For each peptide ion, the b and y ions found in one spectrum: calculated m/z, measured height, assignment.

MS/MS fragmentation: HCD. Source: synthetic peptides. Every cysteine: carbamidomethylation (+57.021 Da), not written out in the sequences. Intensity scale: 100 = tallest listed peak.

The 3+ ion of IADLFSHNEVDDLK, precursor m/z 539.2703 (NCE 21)
[147.11]=1 = y1
[185.13]=24 = b2
[260.20]=10 = y2
[300.16]=7 = b3
[375.22]=1 = y3
[392.70]=1 = b7^2+
[413.24]=2 = b4
[416.71]=1 = y7^2+
[449.72]=1 = b8^2+
[485.24]=1 = y8^2+
[490.25]=1 = y4
[514.25]=2 = b9^2+
[528.75]=6 = y9^2+
[560.31]=1 = b5
[563.78]=1 = b10^2+
[589.32]=1 = y5
[602.29]=16 = y10^2+
[621.29]=1 = b11^2+
[658.83]=11 = y11^2+
[678.81]=5 = b12^2+
[716.34]=100 = y12^2+
[718.36]=1 = y6
[751.86]=60 = y13^2+
[784.40]=1 = b7
[832.40]=1 = y7
[969.46]=1 = y8
[1027.48]=1 = b9
[1056.50]=1 = y9
[1203.56]=1 = y10
[1356.61]=1 = b12

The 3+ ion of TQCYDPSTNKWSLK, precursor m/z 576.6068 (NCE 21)
[147.11]=2 = y1
[230.11]=42 = b2
[260.20]=1 = y2
[331.21]=1 = y5^2+
[347.23]=1 = y3
[388.23]=1 = y6^2+
[390.14]=7 = b3
[438.75]=1 = y7^2+
[482.27]=1 = y8^2+
[530.79]=75 = y9^2+
[533.31]=1 = y4
[553.21]=1 = b4
[588.31]=5 = y10^2+
[661.40]=1 = y5
[668.23]=14 = b5
[669.84]=16 = y11^2+
[691.30]=1 = b11^2+
[734.81]=1 = b12^2+
[749.85]=100 = y12^2+
[775.45]=1 = y6
[791.35]=1 = b13^2+
[813.88]=2 = y13^2+
[852.32]=1 = b7
[876.49]=1 = y7
[963.53]=1 = y8
[1060.58]=3 = y9
[1175.61]=1 = y10

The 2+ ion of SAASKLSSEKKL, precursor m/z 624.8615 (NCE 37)
[159.08]=100 = b2
[230.11]=38 = b3
[260.20]=84 = y2
[317.15]=24 = b4
[388.29]=26 = y3
[445.24]=14 = b5
[545.83]=16 = y10^2+
[558.32]=44 = b6
[559.31]=27 = b11^2+
[581.35]=10 = y11^2+
[645.36]=17 = b7
[691.40]=34 = y6
[804.48]=46 = y7
[861.43]=17 = b9
[932.58]=13 = y8
[989.53]=20 = b10
[1019.61]=23 = y9
[1090.65]=21 = y10

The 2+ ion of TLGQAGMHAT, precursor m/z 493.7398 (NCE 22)
[120.07]=8 = y1
[191.10]=4 = y2
[215.14]=42 = b2
[272.16]=5 = b3
[328.16]=8 = y3
[386.67]=4 = y8^2+
[398.69]=13 = b8^2+
[400.22]=5 = b4
[434.21]=21 = b9^2+
[443.22]=7 = y9^2+
[471.26]=5 = b5
[516.22]=15 = y5
[587.26]=19 = y6
[659.32]=5 = b7
[715.32]=4 = y7
[772.34]=100 = y8
[796.38]=1 = b8